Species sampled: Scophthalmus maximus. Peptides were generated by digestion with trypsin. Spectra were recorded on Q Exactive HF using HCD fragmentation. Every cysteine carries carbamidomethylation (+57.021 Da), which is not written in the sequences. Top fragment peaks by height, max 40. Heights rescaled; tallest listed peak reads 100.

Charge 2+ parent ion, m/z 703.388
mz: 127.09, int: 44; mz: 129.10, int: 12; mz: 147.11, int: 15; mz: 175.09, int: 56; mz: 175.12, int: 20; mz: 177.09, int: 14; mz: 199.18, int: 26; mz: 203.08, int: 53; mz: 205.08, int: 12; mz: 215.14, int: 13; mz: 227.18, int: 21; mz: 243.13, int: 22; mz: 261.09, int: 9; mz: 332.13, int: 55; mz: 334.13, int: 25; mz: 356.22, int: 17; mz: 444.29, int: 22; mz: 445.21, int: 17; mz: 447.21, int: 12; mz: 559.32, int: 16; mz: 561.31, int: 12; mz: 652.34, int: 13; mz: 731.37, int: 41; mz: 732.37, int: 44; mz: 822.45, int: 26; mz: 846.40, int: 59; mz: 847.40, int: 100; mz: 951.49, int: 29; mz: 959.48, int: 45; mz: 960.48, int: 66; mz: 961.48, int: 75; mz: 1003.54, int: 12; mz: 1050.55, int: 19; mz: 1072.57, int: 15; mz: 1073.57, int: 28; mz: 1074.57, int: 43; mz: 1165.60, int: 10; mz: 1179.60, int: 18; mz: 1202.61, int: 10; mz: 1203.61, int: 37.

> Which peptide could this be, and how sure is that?
LLEVEGLYSQVR
Confidence in the match: confident, 99%

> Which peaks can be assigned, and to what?
951.49	y8
822.45	y7
199.18	a2
227.18	b2
175.12	y1
1050.55	y9
1179.60	y10
356.22	b3
652.34	y5
Another precursor seems to contribute: AMELLDGDDGVLR (2+, m/z 702.35): b2 203.08, b3 332.13, y4 444.29, b4 445.21, y5 559.32, y7 731.37, y8 846.40, y9 959.48, y10 1072.57